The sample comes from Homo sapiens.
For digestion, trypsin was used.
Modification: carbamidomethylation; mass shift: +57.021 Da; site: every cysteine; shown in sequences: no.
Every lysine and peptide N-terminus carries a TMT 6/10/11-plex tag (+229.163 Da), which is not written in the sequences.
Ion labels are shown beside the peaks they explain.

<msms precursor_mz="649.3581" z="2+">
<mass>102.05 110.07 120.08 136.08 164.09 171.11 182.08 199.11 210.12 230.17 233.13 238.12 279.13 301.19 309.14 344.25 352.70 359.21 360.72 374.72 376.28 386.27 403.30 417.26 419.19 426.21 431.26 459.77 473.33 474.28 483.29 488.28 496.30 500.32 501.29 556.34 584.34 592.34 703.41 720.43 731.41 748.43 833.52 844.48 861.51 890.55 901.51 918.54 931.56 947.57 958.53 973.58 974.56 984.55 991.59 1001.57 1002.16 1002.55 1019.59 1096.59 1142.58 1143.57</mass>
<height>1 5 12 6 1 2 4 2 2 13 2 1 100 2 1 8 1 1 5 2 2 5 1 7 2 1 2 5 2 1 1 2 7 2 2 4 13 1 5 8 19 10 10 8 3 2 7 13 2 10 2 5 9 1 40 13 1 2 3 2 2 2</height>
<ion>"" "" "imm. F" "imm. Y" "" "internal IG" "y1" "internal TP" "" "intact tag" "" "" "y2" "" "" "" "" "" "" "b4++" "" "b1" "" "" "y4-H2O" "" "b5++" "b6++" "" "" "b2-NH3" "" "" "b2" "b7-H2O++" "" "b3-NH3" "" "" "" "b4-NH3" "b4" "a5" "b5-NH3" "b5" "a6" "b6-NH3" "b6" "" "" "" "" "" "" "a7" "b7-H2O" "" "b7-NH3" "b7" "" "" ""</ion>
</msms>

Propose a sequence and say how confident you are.
RNTFIGTPY - 99%